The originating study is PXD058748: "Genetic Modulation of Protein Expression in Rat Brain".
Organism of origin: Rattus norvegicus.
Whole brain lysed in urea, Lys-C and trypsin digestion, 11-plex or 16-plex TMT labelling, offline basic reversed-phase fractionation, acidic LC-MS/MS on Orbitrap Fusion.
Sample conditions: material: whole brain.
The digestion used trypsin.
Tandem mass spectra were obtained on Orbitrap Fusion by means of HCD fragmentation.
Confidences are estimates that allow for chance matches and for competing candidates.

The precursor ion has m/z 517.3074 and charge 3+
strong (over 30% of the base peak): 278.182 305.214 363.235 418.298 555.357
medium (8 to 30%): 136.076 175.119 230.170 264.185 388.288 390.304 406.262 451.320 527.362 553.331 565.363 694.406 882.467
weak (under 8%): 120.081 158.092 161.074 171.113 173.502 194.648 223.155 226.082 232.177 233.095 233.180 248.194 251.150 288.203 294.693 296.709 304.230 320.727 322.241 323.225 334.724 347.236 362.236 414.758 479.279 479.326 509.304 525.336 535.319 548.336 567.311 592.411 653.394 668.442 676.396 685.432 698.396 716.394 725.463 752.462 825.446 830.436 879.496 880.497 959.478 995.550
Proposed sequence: [TMTpro]-LHIGMENK[TMTpro], near certain
Modifications: a TMTpro tag on the N-terminus and a TMTpro tag on K8 | Calculated monoisotopic mass: 1548.8943 Da | Mass error: +3.9 ppm | Explained intensity: 68% | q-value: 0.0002 | Source protein: Unconventional myosin-Va (Myo5a, Q9QYF3) | Protein positions: 921-928 | Taxon: Rattus norvegicus | Residues whose order the peaks leave open: none
Fragment assignments: int IG (171.113), int HI-CO (223.155), int HI (251.150), b2²⁺ (278.182), whole tag (305.214), b3²⁺ (334.724), b4²⁺ (363.235), a1 (390.304), b1 (418.298), y1 (451.320), a2 (527.362), y2-NH3 (548.336), b2 (555.357), y2 (565.363), b3 (668.442), y3-H2O (676.396), y3 (694.406), b4 (725.463), y4 (825.446), y5 (882.467), y6 (995.550)